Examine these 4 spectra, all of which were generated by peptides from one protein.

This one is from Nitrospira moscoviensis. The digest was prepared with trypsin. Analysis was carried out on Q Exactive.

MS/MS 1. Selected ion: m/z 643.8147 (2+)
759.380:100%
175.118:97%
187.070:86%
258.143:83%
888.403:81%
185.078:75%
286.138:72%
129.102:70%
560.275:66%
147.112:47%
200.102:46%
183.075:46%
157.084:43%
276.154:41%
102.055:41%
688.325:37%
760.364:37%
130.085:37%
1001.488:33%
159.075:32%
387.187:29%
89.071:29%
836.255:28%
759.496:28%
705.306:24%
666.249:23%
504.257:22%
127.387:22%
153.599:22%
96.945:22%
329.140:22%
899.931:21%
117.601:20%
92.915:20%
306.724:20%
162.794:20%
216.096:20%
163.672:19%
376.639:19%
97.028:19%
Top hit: GEVLEAQAQADR
Match probability: 99%
Not ruled out: none close
Ions assigned:
- imm E, 102.055
- a2+, 159.075
- y1+, 175.118
- b2+, 187.070
- int AQ, 200.102
- a3+, 258.143
- b3+, 286.138
- int EAQ, 329.140
- y5+, 560.275
- y6+, 688.325
- y7+, 759.380
- y8+, 888.403
- y9+, 1001.488

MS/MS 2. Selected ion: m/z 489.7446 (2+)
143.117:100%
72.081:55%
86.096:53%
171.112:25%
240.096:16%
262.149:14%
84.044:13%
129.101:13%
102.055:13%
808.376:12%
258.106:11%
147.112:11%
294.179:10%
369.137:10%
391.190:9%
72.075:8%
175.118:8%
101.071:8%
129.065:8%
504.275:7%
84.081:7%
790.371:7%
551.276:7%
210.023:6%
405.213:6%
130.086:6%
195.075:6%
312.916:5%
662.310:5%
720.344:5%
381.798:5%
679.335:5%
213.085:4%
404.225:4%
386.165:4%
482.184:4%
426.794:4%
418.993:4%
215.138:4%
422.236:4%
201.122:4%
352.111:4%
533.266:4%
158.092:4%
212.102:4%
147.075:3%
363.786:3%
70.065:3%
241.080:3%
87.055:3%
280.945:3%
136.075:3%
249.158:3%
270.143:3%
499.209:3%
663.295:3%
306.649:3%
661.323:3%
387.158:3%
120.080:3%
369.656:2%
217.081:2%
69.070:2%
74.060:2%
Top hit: AVEQEQFK
Match probability: 99%
Not ruled out: none close
Ions assigned:
- imm V, 72.081
- imm E-H2O, 84.044
- imm K-NH3, 84.081
- imm Q, 101.071
- imm E, 102.055
- imm F, 120.080
- y1-H2O+, 129.101
- y1-NH3+, 130.086
- a2+, 143.117
- y1+, 147.112
- b2+, 171.112
- int EQ-H2O, 240.096
- int EQ, 258.106
- y2+, 294.179
- int QEQ, 386.165
- y3-H2O+, 404.225
- y3-NH3+, 405.213
- y3+, 422.236
- y4-H2O+, 533.266
- y4+, 551.276
- y5-H2O+, 661.323
- y5-NH3+, 662.310
- y5+, 679.335
- y6-H2O+, 790.371
- y6+, 808.376

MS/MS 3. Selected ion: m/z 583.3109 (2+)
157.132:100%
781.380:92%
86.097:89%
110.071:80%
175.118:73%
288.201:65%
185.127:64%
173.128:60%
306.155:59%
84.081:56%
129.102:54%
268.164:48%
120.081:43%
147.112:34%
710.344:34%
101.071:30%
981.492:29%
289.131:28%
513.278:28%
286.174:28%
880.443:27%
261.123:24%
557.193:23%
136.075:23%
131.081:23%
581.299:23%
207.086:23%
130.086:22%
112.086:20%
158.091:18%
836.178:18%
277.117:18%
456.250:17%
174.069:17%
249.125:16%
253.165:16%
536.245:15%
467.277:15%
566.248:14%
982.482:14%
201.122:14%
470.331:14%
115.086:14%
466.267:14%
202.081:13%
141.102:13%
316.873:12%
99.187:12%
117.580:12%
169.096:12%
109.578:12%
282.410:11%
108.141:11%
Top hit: ALTVAEDRYK
Match probability: 99%
Not ruled out: none close
Ions assigned:
- imm K-NH3, 84.081
- imm L/I, 86.097
- imm R-NH3, 112.086
- y1-H2O+, 129.102
- y1-NH3+, 130.086
- imm Y, 136.075
- y1+, 147.112
- a2+, 157.132
- b2+, 185.127
- b3-H2O+, 268.164
- b3+, 286.174
- y4+, 581.299
- y5+, 710.344
- y6+, 781.380
- y7+, 880.443
- y8+, 981.492

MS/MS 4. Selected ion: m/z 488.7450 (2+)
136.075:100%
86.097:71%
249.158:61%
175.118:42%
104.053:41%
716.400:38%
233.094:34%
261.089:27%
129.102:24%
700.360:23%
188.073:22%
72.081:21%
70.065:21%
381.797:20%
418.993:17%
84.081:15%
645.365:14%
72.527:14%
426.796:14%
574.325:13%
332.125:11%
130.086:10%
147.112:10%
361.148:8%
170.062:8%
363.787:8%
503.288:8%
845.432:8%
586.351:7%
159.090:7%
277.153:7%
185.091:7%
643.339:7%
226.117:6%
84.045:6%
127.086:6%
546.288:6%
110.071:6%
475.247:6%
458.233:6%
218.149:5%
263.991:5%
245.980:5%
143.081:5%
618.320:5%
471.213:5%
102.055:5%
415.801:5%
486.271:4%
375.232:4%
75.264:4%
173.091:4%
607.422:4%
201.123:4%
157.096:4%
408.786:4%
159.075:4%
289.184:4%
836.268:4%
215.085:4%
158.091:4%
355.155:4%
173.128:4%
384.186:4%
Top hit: MEAAAQSLR
Match probability: 99%
Not ruled out: none close
Ions assigned:
- imm E-H2O, 84.045
- imm L/I, 86.097
- imm E, 102.055
- imm M, 104.053
- y1-NH3+, 158.091
- y1+, 175.118
- a2+, 233.094
- b2+, 261.089
- b3+, 332.125
- y3+, 375.232
- y4-NH3+, 486.271
- y4+, 503.288
- y5+, 574.325
- y6+, 645.365
- y7+, 716.400
- y8+, 845.432
Probably co-isolated: YIGPAGEAAK (2+), giving y1+ 147.112, y2+ 218.149, b2+ 277.153, y3+ 289.184, y5+ 475.247, y6+ 546.288, y7+ 643.339, y8+ 700.360

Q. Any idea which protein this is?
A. Putative Outer membrane efflux protein (NITMOv2_4293, A0A0K2GI97).

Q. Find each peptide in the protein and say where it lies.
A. ALTVAEDRYK (208-217), AVEQEQFK (253-260), GEVLEAQAQADR (369-380), MEAAAQSLR (410-418).

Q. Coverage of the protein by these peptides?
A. Sequence coverage: 39/492 residues, 8%.